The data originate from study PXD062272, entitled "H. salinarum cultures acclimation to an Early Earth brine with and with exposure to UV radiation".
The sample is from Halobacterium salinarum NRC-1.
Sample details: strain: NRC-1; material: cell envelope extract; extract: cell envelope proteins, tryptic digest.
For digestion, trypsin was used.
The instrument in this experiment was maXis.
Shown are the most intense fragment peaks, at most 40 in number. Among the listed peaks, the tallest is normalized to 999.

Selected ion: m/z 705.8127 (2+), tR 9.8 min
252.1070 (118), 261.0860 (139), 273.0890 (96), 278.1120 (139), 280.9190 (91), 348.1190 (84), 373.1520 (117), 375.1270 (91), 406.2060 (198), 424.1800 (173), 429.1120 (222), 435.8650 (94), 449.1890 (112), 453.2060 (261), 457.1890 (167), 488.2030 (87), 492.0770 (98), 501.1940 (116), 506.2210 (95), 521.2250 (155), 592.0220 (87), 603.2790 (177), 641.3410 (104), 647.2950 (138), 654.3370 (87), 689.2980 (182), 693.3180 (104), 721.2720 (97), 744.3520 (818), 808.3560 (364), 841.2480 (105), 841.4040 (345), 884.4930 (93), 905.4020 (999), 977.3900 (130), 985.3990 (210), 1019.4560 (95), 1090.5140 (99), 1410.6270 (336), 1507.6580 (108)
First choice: LDYNPPGAM[+15.9949]DSSK, 0.85
Mods: oxidation on M9 | Monoisotopic mass: 1409.6133 Da | Bonds covered: 3 of 12 | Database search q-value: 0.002 | Observed mass: 1409.611 Da | Order taken from the database: L1-Y3, P6-K13
Fragment assignments:
252.1070 118 ?
261.0860 139 ?
273.0890 96 ?
278.1120 139 ?
280.9190 91 ?
348.1190 84 ?
373.1520 117 internal PGAM[+15.9949]
375.1270 91 ?
406.2060 198 ?
424.1800 173 ?
429.1120 222 ?
435.8650 94 ?
449.1890 112 ?
453.2060 261 y(9)++
457.1890 167 ?
488.2030 87 ?
492.0770 98 ?
501.1940 116 ?
506.2210 95 b(4)+
521.2250 155 ?
592.0220 87 ?
603.2790 177 b(5)+
641.3410 104 ?
647.2950 138 ?
654.3370 87 ?
689.2980 182 ?
693.3180 104 ?
721.2720 97 ?
744.3520 818 y(8)-CH4SO+
808.3560 364 y(8)+
841.2480 105 ?
841.4040 345 y(9)-CH4SO+
884.4930 93 ?
905.4020 999 y(9)+
977.3900 130 ?
985.3990 210 ?
1019.4560 95 y(10)+
1090.5140 99 ?
1410.6270 336 precursor+
1507.6580 108 ?